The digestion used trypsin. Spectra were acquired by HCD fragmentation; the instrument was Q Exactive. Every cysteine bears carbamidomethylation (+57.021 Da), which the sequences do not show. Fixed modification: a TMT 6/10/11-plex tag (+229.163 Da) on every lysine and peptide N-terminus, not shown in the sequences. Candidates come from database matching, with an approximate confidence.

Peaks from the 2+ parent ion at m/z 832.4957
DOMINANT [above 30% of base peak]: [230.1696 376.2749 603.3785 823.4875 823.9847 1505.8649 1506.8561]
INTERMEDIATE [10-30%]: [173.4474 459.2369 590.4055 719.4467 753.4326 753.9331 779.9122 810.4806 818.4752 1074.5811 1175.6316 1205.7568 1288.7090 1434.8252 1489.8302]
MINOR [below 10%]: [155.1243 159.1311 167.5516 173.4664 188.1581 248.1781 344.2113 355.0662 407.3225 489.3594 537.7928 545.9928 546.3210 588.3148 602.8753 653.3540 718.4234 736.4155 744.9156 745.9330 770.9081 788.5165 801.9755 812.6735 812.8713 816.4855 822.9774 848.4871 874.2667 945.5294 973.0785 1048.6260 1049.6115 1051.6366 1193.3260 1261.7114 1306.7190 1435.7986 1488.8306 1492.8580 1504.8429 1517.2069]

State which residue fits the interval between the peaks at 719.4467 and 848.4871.
The residue mass of glutamate (E) is 129.0426, which matches the gap of 129.0404.

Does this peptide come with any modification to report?
No reportable modification.

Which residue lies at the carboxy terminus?
Lysine, symbol K.

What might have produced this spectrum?
NDKEETLK, secure

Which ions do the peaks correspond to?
[(230.1696, "tag ion"), (344.2113, "b1"), (376.2749, "y1"), (459.2369, "b2"), (489.3594, "y2"), (537.7928, "b5++"), (588.3148, "b6++"), (590.4055, "y3"), (603.3785, "y6++"), (719.4467, "y4"), (816.4855, "b3"), (823.4875, "p-H2O++"), (823.9847, "p-NH3++"), (848.4871, "y5"), (945.5294, "b4"), (1074.5811, "b5"), (1175.6316, "b6"), (1205.7568, "y6"), (1288.7090, "b7")]

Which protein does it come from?
Divinyl chlorophyllide a 8-vinyl-reductase, chloroplastic (DVR, Q1H537), residues 124 to 131; number of other genes with the same peptide: 1.

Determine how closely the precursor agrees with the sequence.
By calculation the m/z is 832.4953, which means an error of +0.5 ppm.